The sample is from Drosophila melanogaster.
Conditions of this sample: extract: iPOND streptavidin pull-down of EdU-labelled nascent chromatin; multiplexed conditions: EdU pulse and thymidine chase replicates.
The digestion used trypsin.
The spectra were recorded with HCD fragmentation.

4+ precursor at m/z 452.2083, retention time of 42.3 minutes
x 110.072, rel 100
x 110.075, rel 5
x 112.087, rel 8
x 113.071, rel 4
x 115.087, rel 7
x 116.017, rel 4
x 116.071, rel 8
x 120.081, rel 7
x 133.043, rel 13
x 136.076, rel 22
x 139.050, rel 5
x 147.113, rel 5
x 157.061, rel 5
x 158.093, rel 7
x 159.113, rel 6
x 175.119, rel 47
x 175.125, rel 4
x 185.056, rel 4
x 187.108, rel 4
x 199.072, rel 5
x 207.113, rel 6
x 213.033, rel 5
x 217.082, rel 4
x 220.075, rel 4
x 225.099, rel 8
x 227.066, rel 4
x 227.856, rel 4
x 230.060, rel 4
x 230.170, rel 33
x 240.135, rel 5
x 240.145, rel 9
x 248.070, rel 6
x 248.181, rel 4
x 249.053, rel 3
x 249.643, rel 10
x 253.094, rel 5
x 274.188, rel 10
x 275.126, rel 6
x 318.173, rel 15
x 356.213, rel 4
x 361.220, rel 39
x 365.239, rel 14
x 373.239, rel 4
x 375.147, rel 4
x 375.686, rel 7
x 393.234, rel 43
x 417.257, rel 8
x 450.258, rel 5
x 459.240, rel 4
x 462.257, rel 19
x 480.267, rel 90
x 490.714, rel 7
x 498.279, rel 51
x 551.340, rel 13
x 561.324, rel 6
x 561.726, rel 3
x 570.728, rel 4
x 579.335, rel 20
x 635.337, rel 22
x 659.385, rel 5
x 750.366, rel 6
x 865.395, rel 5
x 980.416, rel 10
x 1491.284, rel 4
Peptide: (+229.16)-YSVSC(+57.02)DDDHHSVR (0.99)
Chemical formula: C71[13C]4H113N22[15N]O27S | Precursor mass error: +2.2 ppm | Matched intensity: 82% | Bond coverage: 12 of 12 | Observed mass: 1804.804 Da
Fragment annotation: {"110.072": "Imm-H", "112.087": "Imm-R-NH3", "133.043": "Imm-C(cam)", "136.076": "Imm-Y", "158.093": "y1-NH3+", "159.113": "internal SV-CO", "175.119": "y1+", "187.108": "internal SV", "220.075": "internal SC(+57.02)-CO", "225.099": "internal HS", "230.060": "internal SC(+57.02)-H2O", "230.170": "intact tag", "248.070": "internal SC(+57.02)", "249.643": "y4++", "253.094": "internal DH", "274.188": "y2+", "275.126": "internal HH", "318.173": "y5++", "361.220": "y3+", "365.239": "a1+", "375.686": "y6++", "393.234": "b1+", "462.257": "b2-H2O+", "480.267": "b2+", "490.714": "y8++", "498.279": "y4+", "551.340": "a3+", "561.324": "b3-H2O+", "561.726": "y9-H2O++", "570.728": "y9++", "579.335": "b3+", "635.337": "y5+", "750.366": "y6+", "865.395": "y7+", "980.416": "y8+"}